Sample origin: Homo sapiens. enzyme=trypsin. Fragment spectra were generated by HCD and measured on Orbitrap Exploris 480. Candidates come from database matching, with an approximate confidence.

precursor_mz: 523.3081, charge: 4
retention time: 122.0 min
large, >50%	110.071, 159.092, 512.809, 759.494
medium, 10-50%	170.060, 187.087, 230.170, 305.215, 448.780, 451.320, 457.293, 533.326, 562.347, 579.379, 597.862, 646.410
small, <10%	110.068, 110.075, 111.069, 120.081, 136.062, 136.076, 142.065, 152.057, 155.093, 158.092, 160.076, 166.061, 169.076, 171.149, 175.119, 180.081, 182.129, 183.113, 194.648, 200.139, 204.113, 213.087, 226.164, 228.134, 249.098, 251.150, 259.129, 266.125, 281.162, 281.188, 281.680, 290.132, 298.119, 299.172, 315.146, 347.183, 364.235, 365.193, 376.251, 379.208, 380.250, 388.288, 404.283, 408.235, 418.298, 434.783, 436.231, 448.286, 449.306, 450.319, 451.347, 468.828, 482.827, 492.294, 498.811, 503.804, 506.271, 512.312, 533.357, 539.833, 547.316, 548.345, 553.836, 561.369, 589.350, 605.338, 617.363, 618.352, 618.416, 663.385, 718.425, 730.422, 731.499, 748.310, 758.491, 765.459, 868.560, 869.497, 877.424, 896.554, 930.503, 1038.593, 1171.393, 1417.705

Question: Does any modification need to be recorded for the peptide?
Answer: Yes. Present: a TMTpro tag on the N-terminus and a TMTpro tag on K12.

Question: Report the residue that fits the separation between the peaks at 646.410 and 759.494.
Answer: The observed gap, 113.084, agrees with the residue mass of leucine or isoleucine (L/I), 113.084.

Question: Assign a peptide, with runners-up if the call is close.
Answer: (tmtpro)-LDILHQVAMWQK(tmtpro) (confident)

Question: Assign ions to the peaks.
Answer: immonium H at 110.071, immonium W at 159.092, internal-QV-CO at 200.139, y1++ at 226.164, internal-QV at 228.134, internal-LH at 251.150, internal-HQ at 266.125, y2-NH3++ at 281.680, internal-QVA at 299.172, intact tag at 305.215, internal-WQ at 315.146, internal-ILH at 364.235, internal-HQV at 365.193, internal-LHQ at 379.208, b1+ at 418.298, internal-HQVA at 436.231, b5++ at 448.780, y1+ at 451.320, internal-ILHQ at 492.294, b6-H2O++ at 503.804, b6++ at 512.809, b2+ at 533.326, b7-NH3++ at 553.836, y2-H2O+ at 561.369, b7++ at 562.347, y2+ at 579.379, b8-NH3++ at 589.350, b8++ at 597.862, a3+ at 618.416, b3+ at 646.410, b9++ at 663.385, a4+ at 731.499, b4+ at 759.494, y3+ at 765.459, a5+ at 868.560, b5+ at 896.554

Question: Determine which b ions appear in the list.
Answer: b1, b2, b3, b4, b5, b6, b7, b8 and b9.

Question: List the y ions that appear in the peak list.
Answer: y1, y2 and y3.

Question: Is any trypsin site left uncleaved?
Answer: Missed cleavages: none.